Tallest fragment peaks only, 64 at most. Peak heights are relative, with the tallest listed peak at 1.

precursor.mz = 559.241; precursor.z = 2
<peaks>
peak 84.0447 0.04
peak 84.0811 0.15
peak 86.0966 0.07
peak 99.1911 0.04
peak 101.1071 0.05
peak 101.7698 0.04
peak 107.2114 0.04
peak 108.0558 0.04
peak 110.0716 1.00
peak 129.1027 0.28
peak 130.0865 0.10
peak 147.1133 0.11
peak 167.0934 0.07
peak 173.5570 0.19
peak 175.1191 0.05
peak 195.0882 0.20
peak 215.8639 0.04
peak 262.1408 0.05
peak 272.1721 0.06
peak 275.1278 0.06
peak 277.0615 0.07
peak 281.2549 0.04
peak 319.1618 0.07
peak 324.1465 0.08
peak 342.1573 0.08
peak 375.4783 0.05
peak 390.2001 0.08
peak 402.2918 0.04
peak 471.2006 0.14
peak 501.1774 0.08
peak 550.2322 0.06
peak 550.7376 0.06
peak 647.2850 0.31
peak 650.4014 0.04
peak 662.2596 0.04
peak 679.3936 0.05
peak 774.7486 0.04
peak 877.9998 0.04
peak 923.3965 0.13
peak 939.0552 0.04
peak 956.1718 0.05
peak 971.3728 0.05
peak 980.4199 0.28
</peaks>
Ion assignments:
147.1133	y1 +K
262.1408	y2 +D
319.1618	y3 +G
390.2001	y4 +A
550.2322	y5 +C(cam)
647.2850	y6 +P
324.1465	y6++
923.3965	y8 +FE
980.4199	y9 +G
195.0882	b2 +HG
342.1573	b3 +F
471.2006	b4 +E
971.3728	b9
129.1027	y1-H2O
130.0865	y1-NH3
167.0934	a2
501.1774	int. PC(cam)AGD
84.0447	immonium E-H2O
84.0811	immonium K-NH3
101.1071	immonium K
110.0716	immonium H
Best candidate: HGFEPC(cam)AGDK - very high, 99%
Modifications: carbamidomethylation on C6
Chemical formula: C47H68N14O16S
Explained intensity: 75%
Precursor neutral mass: 1116.467 Da
Residues whose order the peaks leave open: none

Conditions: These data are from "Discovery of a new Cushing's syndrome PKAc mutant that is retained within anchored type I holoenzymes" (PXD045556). The study's record names Escherichia coli and Homo sapiens. Purified recombinant PKAc was reduced, alkylated and digested with trypsin (or elastase), then cleaned up on SCX stage tips. Nano-LC on an Easy-Spray C18 column, 60-min gradient, Orbitrap Fusion with HCD data-dependent MS/MS. Sample conditions: material: purified recombinant PKA catalytic subunit; genotype: PKAc W196G; method: nano-LC C18, Orbitrap Fusion, HCD DDA.